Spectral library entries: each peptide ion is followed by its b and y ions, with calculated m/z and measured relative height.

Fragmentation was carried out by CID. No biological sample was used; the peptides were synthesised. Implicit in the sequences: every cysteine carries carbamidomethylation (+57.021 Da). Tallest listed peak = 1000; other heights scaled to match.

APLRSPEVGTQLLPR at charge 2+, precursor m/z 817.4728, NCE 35
```text
1109.631,"1000" = y10
1196.663,"985" = y11
883.536,"894" = y8
784.468,"587" = y7
751.410,"568" = b7
1362.774,"515" = b13
438.282,"359" = b4
781.954,"254" = y14^2+
676.886,"251" = y12^2+
1136.606,"198" = b11
1249.690,"196" = b12
733.428,"180" = y13^2+
525.314,"171" = b5
568.807,"163" = b11^2+
272.172,"158" = y2
850.478,"141" = b8
498.340,"126" = y4
1012.579,"115" = y9
385.256,"115" = y3
625.349,"103" = b12^2+
1008.547,"101" = b10
730.417,"95" = b14^2+
727.446,"85" = y6
907.500,"79" = b9
376.208,"71" = b7^2+
1352.765,"56" = y12
1459.827,"55" = b14
626.398,"53" = y5
282.181,"50" = b3
442.272,"49" = y8^2+
504.777,"42" = b10^2+
454.253,"41" = b9^2+
555.319,"40" = y10^2+
681.891,"37" = b13^2+
622.367,"31" = b6
```

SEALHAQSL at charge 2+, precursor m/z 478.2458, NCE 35
```text
737.358,"1000" = b7
739.410,"670" = y7
219.134,"583" = y2
412.698,"413" = b8^2+
217.082,"380" = b2
824.390,"307" = b8
538.262,"129" = b5
555.289,"125" = y5
288.119,"117" = b3
668.373,"113" = y6
609.299,"78" = b6
401.203,"71" = b4
418.230,"57" = y4
369.182,"46" = b7^2+
370.208,"36" = y7^2+
347.193,"31" = y3
434.730,"19" = y8^2+
305.153,"4" = b6^2+
868.452,"3" = y8
334.690,"1" = y6^2+
278.148,"1" = y5^2+
```

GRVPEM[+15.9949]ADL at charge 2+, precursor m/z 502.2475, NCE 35
```text
436.700,"1000" = b8^2+
872.393,"180" = b8
757.366,"179" = b7
313.198,"124" = b3
691.297,"107" = y6
686.329,"91" = b6
247.129,"85" = y2
379.187,"56" = b7^2+
343.668,"52" = b6^2+
539.294,"46" = b5
214.130,"44" = b2
790.365,"38" = y7
465.201,"34" = y4
318.166,"22" = y3
410.251,"11" = b4
473.737,"8" = y8^2+
594.244,"5" = y5
270.150,"2" = b5^2+
205.629,"1" = b4^2+
```

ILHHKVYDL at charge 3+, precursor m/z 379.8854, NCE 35
```text
503.777,"1000" = b8^2+
512.782,"812" = y8^2+
364.732,"721" = b6^2+
456.240,"442" = y7^2+
132.102,"145" = y1
446.264,"63" = b7^2+
227.175,"57" = b2
629.388,"41" = b5
251.150,"38" = b4^2+
387.711,"28" = y6^2+
774.414,"21" = y6
247.129,"13" = y2
637.356,"13" = y5
501.293,"7" = b4
364.234,"6" = b3
410.192,"4" = y3
728.457,"3" = b6
182.621,"3" = b3^2+
891.520,"1" = b7
509.261,"1" = y4
```

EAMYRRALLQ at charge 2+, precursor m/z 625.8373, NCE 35
```text
561.316,"1000" = y9^2+
552.803,"910" = b9^2+
496.261,"193" = b8^2+
600.383,"127" = y5
260.160,"104" = y2
404.200,"90" = b6^2+
525.797,"66" = y8^2+
439.719,"60" = b7^2+
460.277,"45" = y7^2+
651.292,"44" = b5
1104.598,"39" = b9
201.087,"27" = b2
807.393,"23" = b6
756.484,"19" = y6
378.746,"18" = y6^2+
991.514,"18" = b8
373.245,"18" = y3
332.127,"16" = b3
444.282,"15" = y4
495.191,"12" = b4
878.430,"10" = b7
919.547,"7" = y7
1050.588,"2" = y8
1121.625,"1" = y9
```

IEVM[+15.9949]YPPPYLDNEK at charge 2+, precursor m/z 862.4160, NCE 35
```text
1072.531,"1000" = y9
652.301,"226" = b5
1235.594,"166" = y10
741.353,"142" = y12^2+
975.478,"114" = y8
749.354,"60" = b6
489.238,"49" = b4
618.301,"43" = y10^2+
618.309,"43" = y5
691.818,"33" = y11^2+
1382.630,"32" = y11
505.225,"31" = y4
1219.607,"22" = b10
1106.523,"22" = b9
878.425,"20" = y7
536.769,"18" = y9^2+
342.202,"18" = b3
390.198,"14" = y3
846.407,"11" = b7
1334.634,"10" = b11
1577.719,"6" = b13
805.874,"6" = y13^2+
1481.698,"5" = y12
781.373,"5" = y6
488.243,"5" = y8^2+
1448.677,"4" = b12
243.134,"3" = b2
943.459,"2" = b8
276.155,"2" = y2
```

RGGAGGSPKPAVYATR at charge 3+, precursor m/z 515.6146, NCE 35
```text
777.425,"1000" = y7
543.263,"588" = b7
389.216,"502" = y7^2+
768.411,"333" = b9
609.336,"185" = y5
510.267,"176" = y4
680.373,"142" = y6
501.790,"74" = y9^2+
433.236,"62" = b10^2+
456.231,"60" = b6
347.204,"36" = y3
694.868,"36" = y15^2+
468.754,"34" = b11^2+
399.210,"25" = b5
384.709,"23" = b9^2+
635.339,"23" = b14^2+
320.662,"20" = b8^2+
685.862,"19" = b15^2+
640.316,"18" = b8
599.820,"18" = b13^2+
342.188,"17" = b4
545.306,"17" = y10^2+
666.357,"17" = y14^2+
453.264,"16" = y8^2+
905.520,"16" = y8
175.119,"15" = y1
276.167,"13" = y2
305.171,"9" = y5^2+
272.135,"6" = b7^2+
1002.573,"6" = y9
637.846,"5" = y13^2+
602.328,"5" = y12^2+
865.464,"3" = b10
271.151,"3" = b3
214.130,"2" = b2
200.109,"2" = b5^2+
518.288,"1" = b12^2+
936.501,"1" = b11
1035.569,"1" = b12
1146.627,"1" = y11
1203.648,"1" = y12
1198.633,"1" = b13
```

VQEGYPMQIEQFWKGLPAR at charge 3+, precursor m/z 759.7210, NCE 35
```text
1025.514,"1000" = y17^2+
850.951,"823" = y14^2+
960.993,"176" = y16^2+
1016.503,"91" = b17^2+
932.482,"87" = y15^2+
933.413,"86" = b8
577.262,"71" = b5
736.904,"58" = y12^2+
672.875,"44" = y11^2+
674.314,"39" = b6
616.333,"33" = y10^2+
357.177,"31" = b3
513.314,"30" = y5
827.489,"30" = y7
228.134,"21" = b2
967.977,"21" = b16^2+
974.557,"20" = y8
1046.498,"20" = b9
802.424,"18" = y13^2+
414.198,"18" = b4
414.248,"18" = y7^2+
911.435,"17" = b15^2+
1052.022,"16" = b18^2+
343.209,"15" = y3
805.355,"14" = b7
1089.544,"13" = y18^2+
551.811,"13" = y9^2+
456.293,"9" = y4
1175.540,"8" = b10
641.409,"8" = y6
1231.658,"6" = y10
321.208,"5" = y6^2+
1344.742,"5" = y11
1303.599,"4" = b11
246.156,"3" = y2
1472.801,"2" = y12
257.161,"1" = y5^2+
1603.841,"1" = y13
1450.667,"1" = b12
1863.957,"1" = y15
```

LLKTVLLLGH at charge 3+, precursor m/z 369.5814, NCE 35
```text
439.266,"1000" = y4
326.182,"989" = y3
326.213,"989" = y6^2+
334.739,"724" = b6^2+
440.784,"620" = y8^2+
391.281,"418" = b7^2+
668.471,"334" = b6
220.137,"292" = y4^2+
555.386,"277" = b5
276.679,"271" = y5^2+
213.098,"269" = y2
497.326,"238" = y9^2+
227.175,"183" = b2
447.823,"154" = b8^2+
156.077,"106" = y1
355.270,"100" = b3
552.350,"94" = y5
781.555,"57" = b7
278.197,"52" = b5^2+
163.595,"29" = y3^2+
456.318,"14" = b4
752.466,"14" = y7
476.334,"8" = b9^2+
651.419,"4" = y6
178.139,"4" = b3^2+
```

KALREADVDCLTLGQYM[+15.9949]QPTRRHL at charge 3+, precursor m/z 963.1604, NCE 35
```text
945.477,"1000" = y15^2+
1052.525,"683" = y17^2+
784.431,"630" = b7
998.527,"567" = b9
1210.078,"83" = y20^2+
1145.557,"78" = y19^2+
917.462,"78" = b16^2+
883.500,"73" = b8
865.462,"73" = y14^2+
1110.038,"57" = y18^2+
686.848,"57" = b12^2+
469.325,"49" = b4
835.930,"46" = b15^2+
669.404,"44" = b6
1310.160,"41" = b22^2+
758.396,"40" = y12^2+
1055.009,"36" = b18^2+
598.367,"34" = b5
808.920,"33" = y13^2+
425.262,"32" = y3
673.343,"31" = y10^2+
771.901,"30" = b14^2+
1372.689,"29" = b12
454.265,"28" = y7^2+
701.854,"24" = y11^2+
1103.535,"22" = b19^2+
636.324,"22" = b11^2+
1485.773,"21" = b13
1232.110,"21" = b21^2+
743.390,"20" = b13^2+
1670.853,"19" = b15
442.253,"18" = b8^2+
527.782,"16" = y8^2+
1344.671,"16" = y22^2+
1054.557,"16" = y8
579.782,"16" = b10^2+
779.464,"16" = y6
1002.991,"14" = y16^2+
682.411,"10" = y5
1217.621,"9" = y9
1542.794,"9" = b14
341.709,"9" = y5^2+
581.363,"8" = y4
1515.785,"7" = y12
1271.641,"7" = b11
313.223,"6" = b3
1158.557,"6" = b10
1833.916,"6" = b16
609.314,"5" = y9^2+
1345.679,"4" = y10
1980.952,"3" = b17
1378.690,"2" = b23^2+
1288.129,"1" = y21^2+
```